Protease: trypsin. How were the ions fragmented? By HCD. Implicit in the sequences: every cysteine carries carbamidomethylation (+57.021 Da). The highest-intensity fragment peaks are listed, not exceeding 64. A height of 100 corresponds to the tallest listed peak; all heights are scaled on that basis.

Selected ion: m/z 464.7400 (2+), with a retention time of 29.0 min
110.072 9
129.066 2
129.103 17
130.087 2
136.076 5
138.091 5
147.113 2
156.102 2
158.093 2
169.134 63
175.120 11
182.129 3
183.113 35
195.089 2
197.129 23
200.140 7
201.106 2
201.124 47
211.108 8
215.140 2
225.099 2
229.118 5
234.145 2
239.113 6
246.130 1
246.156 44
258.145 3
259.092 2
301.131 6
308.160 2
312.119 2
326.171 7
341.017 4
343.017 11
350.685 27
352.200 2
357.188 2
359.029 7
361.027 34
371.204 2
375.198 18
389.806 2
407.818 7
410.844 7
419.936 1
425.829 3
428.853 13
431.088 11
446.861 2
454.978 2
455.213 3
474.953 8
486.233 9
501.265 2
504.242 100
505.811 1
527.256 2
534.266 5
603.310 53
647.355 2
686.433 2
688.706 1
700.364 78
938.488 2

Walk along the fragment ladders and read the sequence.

For the precursor at m/z 464.7400 in charge state 2+, the neutral mass is 927.465 Da.

y ladder from the C-terminus, baseline water + proton = 19.018:
y1 175.120: +156.102 = R
y2 246.156: +71.036 = A
y3 375.198: +129.042 = E
y4 504.242: +129.044 = E
y5 603.310: +99.068 = V
y6 700.364: +97.054 = P
Final y -> MH+: 228.11 = tentatively D + L/I, or E + V, or M + P, order unknown

b ions, from the N-terminus, starting at a proton (1.007):
b2 229.118: +228.111 = tentatively D + L/I, or E + V, or M + P, order unknown
b3 326.171: +97.053 = P

So far the sequence reads (228.111 Da)PVEEAR, with masses in place of the unread parts.

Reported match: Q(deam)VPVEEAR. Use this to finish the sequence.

Q(deam)V weighs 228.111, for the gap of 228.111.
Total: 927.466 Da calculated, 927.465 Da from the precursor.

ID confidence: almost certain, 99%
Fragment annotation: y1-17 (158.09) | int(VP-28) (169.13) | y1 (175.12) | int(VP) (197.13) | a2 (201.12) | b2-18 (211.11) | b2 (229.12) | y2 (246.16) | int(EE) (259.09) | b3-18 (308.16) | b3 (326.17) | y6^2 (350.69) | y3-18 (357.19) | y3 (375.20) | int(PVEE) (455.21) | y4-18 (486.23) | y4 (504.24) | y5 (603.31) | y6 (700.36)